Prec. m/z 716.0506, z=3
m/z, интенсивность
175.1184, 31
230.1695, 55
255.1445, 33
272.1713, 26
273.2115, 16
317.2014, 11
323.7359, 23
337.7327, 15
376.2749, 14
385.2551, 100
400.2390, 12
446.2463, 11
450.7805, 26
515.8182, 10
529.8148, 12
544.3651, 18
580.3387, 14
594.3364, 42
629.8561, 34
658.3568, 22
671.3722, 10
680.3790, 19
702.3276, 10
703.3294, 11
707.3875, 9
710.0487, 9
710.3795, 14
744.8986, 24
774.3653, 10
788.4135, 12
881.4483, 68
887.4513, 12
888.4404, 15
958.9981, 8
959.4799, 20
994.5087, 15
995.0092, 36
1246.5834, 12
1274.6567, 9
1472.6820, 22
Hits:
- (tmt)-SK(tmt)PEGTEATESADLPR (confidence 99%)
Calculated mass: 2145.1319 Da
Precursor mass error: -0.9 ppm
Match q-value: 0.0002
Taxon: Mus musculus
Ion assignments:
- y1, 175.1184
- y2, 272.1713
- y3, 385.2551
- y6, 658.3568
- y8, 888.4404
- y9, 959.4799
- y12, 1246.5834
- y14, 1472.6820
- b1, 317.2014
- b2++, 337.7327
- b4++, 450.7805
- b6++, 529.8148
- b7++, 594.3364
- b8++, 629.8561
- b9++, 680.3790
- b10++, 744.8986
- b11++, 788.4135
- b13++, 881.4483
- y2-NH3, 255.1445
- b9-H2O++, 671.3722
- p-H2O+++, 710.0487
- p-NH3+++, 710.3795
- intact tag, 230.1695

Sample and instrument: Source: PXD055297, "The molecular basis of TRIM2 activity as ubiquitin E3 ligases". Species in the dataset: Homo sapiens and Mus musculus. Experimental condition: method: TMT isobaric labelling, high pH reversed-phase fractionation, nanoLC-MS/MS DDA; fraction: fraction 7. Enzymatic digestion was performed using trypsin. Fragmentation method: HCD.